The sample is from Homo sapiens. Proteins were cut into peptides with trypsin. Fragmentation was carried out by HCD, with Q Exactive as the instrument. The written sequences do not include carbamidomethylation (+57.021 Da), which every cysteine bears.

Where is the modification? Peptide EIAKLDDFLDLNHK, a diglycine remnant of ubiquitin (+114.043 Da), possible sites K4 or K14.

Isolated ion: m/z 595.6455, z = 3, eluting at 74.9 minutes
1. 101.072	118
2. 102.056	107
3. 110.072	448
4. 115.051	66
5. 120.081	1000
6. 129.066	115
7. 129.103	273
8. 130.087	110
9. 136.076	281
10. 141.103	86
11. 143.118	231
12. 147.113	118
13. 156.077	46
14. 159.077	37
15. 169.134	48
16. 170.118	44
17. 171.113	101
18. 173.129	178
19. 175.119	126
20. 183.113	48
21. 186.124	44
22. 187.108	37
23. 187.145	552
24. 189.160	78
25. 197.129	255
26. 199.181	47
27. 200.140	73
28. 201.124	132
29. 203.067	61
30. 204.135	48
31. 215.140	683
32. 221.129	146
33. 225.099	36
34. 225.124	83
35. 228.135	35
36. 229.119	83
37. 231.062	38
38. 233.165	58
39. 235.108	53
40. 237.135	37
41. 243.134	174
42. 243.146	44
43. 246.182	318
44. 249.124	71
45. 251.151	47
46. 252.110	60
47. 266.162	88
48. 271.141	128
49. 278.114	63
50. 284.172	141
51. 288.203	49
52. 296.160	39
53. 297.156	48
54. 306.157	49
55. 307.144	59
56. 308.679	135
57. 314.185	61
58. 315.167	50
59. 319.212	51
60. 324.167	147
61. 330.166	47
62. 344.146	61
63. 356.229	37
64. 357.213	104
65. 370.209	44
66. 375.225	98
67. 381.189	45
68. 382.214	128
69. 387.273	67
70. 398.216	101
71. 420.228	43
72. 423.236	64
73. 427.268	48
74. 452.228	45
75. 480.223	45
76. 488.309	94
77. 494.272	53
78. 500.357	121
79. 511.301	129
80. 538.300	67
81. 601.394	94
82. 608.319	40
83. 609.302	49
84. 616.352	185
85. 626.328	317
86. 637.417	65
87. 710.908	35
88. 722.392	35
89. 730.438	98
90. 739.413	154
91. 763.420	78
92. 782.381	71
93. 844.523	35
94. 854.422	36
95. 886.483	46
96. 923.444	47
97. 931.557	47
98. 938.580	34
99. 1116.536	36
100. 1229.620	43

The modification must be on K4, not on K14, to fit y2 at 284.172, y5 at 626.328 and y6 at 739.413. site: K4 | peptide: EIAK[GG]LDDFLDLNHK.

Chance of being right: 0.99
Ions assigned: 147.113 = y1; 284.172 = y2; 398.216 = y3; 511.301 = y4; 626.328 = y5; 739.413 = y6; 370.209 = y6^2; 886.483 = y7; 1116.536 = y9; 1229.620 = y10; 243.134 = b2; 129.103 = y1-H2O; 130.087 = y1-NH3; 266.162 = y2-H2O; 381.189 = y3-NH3; 494.272 = y4-NH3; 608.319 = y5-H2O; 609.302 = y5-NH3; 722.392 = y6-NH3; 225.124 = b2-H2O; 296.160 = b3-H2O; 538.300 = b4-H2O; 102.056 = a1; 215.140 = a2; 344.146 = internal LDD; 427.268 = internal IAK[GG]; 480.223 = internal DLNH; 110.072 = Imm-H; 120.081 = Imm-F